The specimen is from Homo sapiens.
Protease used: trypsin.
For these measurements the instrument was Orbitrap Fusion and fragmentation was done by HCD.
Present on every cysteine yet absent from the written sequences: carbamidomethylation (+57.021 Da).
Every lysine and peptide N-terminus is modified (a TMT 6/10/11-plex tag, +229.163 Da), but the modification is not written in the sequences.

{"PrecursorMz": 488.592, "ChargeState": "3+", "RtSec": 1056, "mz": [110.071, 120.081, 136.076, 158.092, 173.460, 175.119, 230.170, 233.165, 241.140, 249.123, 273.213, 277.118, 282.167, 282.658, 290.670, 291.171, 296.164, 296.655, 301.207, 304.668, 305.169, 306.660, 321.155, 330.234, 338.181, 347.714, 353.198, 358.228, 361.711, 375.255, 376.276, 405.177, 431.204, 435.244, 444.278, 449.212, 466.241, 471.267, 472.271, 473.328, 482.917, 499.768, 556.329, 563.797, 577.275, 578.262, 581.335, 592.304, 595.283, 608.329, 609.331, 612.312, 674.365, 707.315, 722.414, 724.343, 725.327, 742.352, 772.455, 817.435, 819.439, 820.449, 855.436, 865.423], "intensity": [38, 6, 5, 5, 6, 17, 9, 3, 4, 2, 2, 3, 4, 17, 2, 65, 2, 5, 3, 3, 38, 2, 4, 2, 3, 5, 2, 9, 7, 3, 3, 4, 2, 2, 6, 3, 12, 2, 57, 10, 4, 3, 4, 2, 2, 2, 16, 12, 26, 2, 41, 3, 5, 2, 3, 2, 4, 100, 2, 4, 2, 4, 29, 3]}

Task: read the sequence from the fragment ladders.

The precursor ion (m/z 488.592, charge 3+) has a neutral mass of 1462.754 Da.

y ladder (C-terminus first), start = water + proton (19.018):
y1 175.119: +156.101 = R
y2 338.181: +163.062 = Y
y3 466.241: +128.060 = Q
y4 595.283: +129.042 = E
y5 742.352: +147.069 = F
y6 855.436: +113.084 = L/I
Last y ion to MH+: 608.33 = an unassigned stretch

From a start of one proton (1.007), the b ions read from the N-terminal end:
b1 358.228: +357.221 = Q with the terminal +229.16
b2 472.271: +114.043 = N
b3 609.331: +137.060 = H
b4 722.414: +113.083 = L/I

The match is the peptide QNHLFEQYR. Its calculated mass is 1462.752 Da. Telling L from I takes more than these masses.

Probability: 0.99
Ions assigned: 742.352 is y5 | 472.271 is b2 | 609.331 is b3 | 305.169 is b3²⁺ | 110.071 is immonium H | 855.436 is y6 | 595.283 is y4 | 175.119 is y1 | 581.335 is a3 | 592.304 is b3-NH3 | 466.241 is y3 | 230.170 is whole tag | 358.228 is b1 | 361.711 is b4²⁺ | 444.278 is a2 | 120.081 is immonium F | 158.092 is y1-NH3 | 296.655 is b3-NH3²⁺ | 136.076 is immonium Y | 725.327 is y5-NH3 | 405.177 is internal-FEQ | 482.917 is prec-NH3³⁺ | 321.155 is y2-NH3 | 338.181 is y2 | 277.118 is internal-FE | 449.212 is y3-NH3 | 722.414 is b4 | 499.768 is b6²⁺ | 296.164 is b3-H2O²⁺ | 435.244 is b5²⁺ | 577.275 is y4-H2O | 330.234 is a1 | 724.343 is y5-H2O | 578.262 is y4-NH3 | 249.123 is internal-FE-CO | 563.797 is b7²⁺ | 353.198 is b4-NH3²⁺